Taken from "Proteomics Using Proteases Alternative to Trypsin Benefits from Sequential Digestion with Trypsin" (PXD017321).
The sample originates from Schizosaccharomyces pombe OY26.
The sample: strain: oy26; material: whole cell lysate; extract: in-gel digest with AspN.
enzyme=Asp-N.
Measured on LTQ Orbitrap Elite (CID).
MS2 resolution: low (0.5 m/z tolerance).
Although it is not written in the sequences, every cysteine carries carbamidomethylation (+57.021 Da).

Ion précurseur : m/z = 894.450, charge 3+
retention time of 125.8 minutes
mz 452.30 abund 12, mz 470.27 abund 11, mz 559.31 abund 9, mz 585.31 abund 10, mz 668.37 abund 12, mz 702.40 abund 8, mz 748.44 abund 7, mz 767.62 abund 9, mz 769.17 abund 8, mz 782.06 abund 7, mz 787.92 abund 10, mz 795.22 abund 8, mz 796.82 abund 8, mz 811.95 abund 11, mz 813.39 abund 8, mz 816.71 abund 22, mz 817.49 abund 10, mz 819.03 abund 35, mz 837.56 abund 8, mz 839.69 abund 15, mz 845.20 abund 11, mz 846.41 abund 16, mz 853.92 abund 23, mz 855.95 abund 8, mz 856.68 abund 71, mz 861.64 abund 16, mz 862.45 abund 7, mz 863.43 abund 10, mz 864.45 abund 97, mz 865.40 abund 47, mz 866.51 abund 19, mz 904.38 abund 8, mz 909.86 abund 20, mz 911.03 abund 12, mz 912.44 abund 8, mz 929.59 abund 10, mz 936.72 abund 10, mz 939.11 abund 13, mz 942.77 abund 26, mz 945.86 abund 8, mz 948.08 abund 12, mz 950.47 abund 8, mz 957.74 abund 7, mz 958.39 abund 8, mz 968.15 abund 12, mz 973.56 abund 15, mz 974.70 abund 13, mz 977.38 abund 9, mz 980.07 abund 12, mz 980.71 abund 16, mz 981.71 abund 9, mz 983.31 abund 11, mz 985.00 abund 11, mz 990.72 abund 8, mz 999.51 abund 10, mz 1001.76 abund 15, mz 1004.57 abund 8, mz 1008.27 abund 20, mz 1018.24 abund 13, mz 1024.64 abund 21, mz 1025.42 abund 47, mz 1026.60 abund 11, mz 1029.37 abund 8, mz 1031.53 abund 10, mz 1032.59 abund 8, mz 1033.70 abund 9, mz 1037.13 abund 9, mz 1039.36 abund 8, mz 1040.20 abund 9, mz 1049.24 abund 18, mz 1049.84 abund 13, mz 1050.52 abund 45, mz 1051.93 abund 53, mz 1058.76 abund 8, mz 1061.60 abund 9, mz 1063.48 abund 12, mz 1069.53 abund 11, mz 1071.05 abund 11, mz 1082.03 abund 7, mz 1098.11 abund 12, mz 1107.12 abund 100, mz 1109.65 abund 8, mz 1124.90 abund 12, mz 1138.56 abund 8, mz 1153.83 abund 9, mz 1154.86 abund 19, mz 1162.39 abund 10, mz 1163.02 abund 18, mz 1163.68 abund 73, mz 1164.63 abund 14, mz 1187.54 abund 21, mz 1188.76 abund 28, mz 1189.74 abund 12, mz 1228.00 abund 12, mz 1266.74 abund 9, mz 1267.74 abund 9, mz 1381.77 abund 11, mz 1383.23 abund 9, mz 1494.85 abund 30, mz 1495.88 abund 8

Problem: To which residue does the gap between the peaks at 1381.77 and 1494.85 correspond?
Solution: With a residue mass of 113.08, leucine or isoleucine (L/I) matches the gap of 113.08.

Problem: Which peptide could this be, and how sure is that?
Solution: DLKLDYLDEYLIHWPVSFKTGE
Confidence: 99%

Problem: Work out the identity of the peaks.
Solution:
| m/z | ion |
|---|---|
| 452.30 | b4-H2O |
| 470.27 | b4 |
| 585.31 | b5 |
| 668.37 | y6 |
| 748.44 | b6 |
| 816.71 | b13++ |
| 846.41 | y8-H2O |
| 853.92 | y14++ |
| 864.45 | y8 |
| 865.40 | y8 iso1 |
| 1049.24 | y17++ |
| 1050.52 | y9 |
| 1163.02 | y19++ |
| 1187.54 | y10 |
| 1188.76 | b19++ |
| 1267.74 | b21++ |
| 1381.77 | b11 |
| 1494.85 | b12 |
| 1495.88 | b12 iso1 |

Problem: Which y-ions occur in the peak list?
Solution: y6, y8, y9, y10, y14, y17 and y19.

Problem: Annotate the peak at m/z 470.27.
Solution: mz=470.27; ion=b4; description=the first 4 residues (DLKL), charge 1+

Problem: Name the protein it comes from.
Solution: Uncharacterized oxidoreductase C26F1.07 (SPAC26F1.07, Q10494), residues 106 to 127.

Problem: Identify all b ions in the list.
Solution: b4, b5, b6, b11, b12, b13, b19 and b21.